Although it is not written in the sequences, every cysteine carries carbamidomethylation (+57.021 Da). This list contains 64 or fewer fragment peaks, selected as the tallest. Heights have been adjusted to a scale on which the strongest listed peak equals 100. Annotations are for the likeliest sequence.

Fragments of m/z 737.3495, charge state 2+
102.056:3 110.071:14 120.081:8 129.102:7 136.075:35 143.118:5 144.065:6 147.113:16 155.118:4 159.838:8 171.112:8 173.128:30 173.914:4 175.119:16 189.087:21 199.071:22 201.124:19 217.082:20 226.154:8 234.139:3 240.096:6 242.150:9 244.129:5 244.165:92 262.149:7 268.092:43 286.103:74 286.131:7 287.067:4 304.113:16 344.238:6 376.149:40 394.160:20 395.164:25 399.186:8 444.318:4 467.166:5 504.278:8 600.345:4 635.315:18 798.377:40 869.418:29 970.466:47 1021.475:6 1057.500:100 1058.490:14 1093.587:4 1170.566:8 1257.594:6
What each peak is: y1 175.119; y2 262.149; y4 504.278; y5 635.315; y6 798.377; y7 869.418; y8 970.466; y9 1057.500; y10 1170.566; y11 1257.594; b2 217.082; b3 304.113; b2-H2O 199.071; b3-H2O 286.103; b4-H2O 399.186; a2 189.087; SI-CO internal 173.128; SI internal 201.124; imm E 102.056; imm Y 136.075
Candidate sequences:
1. DTSISTAYMELSR (confident, 99%)
Chemical formula: C61H100N16O24S
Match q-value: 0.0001

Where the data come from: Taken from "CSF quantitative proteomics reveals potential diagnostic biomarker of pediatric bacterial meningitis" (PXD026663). The sample was prepared from Homo sapiens. CSF 50 ul, RapigestSF denaturation, DTT reduction, IAM alkylation, overnight trypsin digestion, desalting; nanoLC (EASY-nLC 1000) Q Exactive Plus, 120 min gradient, DDA HCD. Conditions of this sample: material: cerebrospinal fluid. The digestion used trypsin. Peaks come from MaxQuant's processed lists, in which most multiply charged fragments are given as 1+.